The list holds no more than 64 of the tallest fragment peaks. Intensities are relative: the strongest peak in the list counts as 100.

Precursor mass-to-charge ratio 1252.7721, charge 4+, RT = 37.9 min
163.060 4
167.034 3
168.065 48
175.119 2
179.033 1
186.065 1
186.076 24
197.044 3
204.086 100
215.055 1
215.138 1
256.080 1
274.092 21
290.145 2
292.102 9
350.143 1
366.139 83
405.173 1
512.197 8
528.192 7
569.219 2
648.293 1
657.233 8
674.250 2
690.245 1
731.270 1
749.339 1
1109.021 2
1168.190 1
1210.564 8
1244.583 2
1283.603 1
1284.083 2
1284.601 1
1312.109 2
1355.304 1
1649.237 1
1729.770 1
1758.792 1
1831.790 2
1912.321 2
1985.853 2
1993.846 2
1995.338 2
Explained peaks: y1+ (175.119), y2+ (290.145), y3+ (405.173), y6+ (648.293), y7+ (749.339), ox HexNAc-2H2O (168.065), ox HexNAc-H2O (186.076), ox HexNAc (204.086), ox NeuAc-H2O (274.092), ox NeuAc (292.102), ox HexHexNAc (366.139), ox HexHexNAcFuc (512.197), ox Hex2HexNAc (528.192), ox HexHexNAcNeuAc (657.233), Y0++ (1109.021), Y1++ (1210.564), Y2++ (1312.109)
Best match: SLGSGGSVSQLFSN[+2789.9993]FTGSVDDR selected as M+1 [fairly confident]
Mods: an N-glycan of composition HexNAc6Hex7Fuc1NeuAc1 on N14; Formula: C200H320N34O113; Theoretical neutral mass: 5006.0339 Da; Matched intensity: 88%; Cleavages seen: 5 of 21; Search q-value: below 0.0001; Observed mass: 5007.059 Da (M+1 peak); Residues the ladder does not order: S1-F15, G17-V19

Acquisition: Proteolysis was carried out with trypsin. The fragments were produced by HCD.